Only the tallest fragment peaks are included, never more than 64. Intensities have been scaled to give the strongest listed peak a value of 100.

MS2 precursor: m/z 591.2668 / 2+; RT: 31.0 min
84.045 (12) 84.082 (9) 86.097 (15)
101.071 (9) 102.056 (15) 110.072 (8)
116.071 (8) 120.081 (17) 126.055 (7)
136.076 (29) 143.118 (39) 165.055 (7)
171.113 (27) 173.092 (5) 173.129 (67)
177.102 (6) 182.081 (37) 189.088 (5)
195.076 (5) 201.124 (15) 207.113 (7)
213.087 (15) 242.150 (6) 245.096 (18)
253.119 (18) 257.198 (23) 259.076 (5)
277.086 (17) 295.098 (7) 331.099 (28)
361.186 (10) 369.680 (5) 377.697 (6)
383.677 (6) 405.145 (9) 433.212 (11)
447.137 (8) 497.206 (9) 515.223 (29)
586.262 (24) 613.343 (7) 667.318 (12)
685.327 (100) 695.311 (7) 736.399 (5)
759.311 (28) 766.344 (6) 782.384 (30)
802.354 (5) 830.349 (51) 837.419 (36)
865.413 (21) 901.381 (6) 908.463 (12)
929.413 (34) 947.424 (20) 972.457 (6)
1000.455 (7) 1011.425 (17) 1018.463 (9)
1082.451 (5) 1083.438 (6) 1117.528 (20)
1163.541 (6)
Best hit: VAGGREDPM[+15.9949]AY
Est. probability: 0.99
Modified residues: oxidation on M9; Explained intensity: 43%; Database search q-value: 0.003; Source protein: Ameloblastin (AMBN, Q9NP70); Protein's organism: Homo sapiens; Residues whose order the peaks leave open: G3-D7
Peaks accounted for: 84.045 is immonium E-H2O, 102.056 is immonium E, 136.076 is immonium Y, 143.118 is a2, 171.113 is b2, 182.081 is y1, 253.119 is y2, 433.212 is y4-CH4SO, 497.206 is y4, 667.318 is b7-H2O, 685.327 is b7, 782.384 is b8, 865.413 is b9-CH4SO, 929.413 is b9, 947.424 is y9-CH4SO, 972.457 is a10, 1000.455 is b10, 1011.425 is y9, 1018.463 is y10-CH4SO, 1082.451 is y10

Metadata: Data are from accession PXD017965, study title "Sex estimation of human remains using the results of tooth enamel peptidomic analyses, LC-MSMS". The analysed material came from Homo sapiens. The sample: material: tooth enamel (archaeological remains). The samples were not digested with a protease. Instrument = Q Exactive.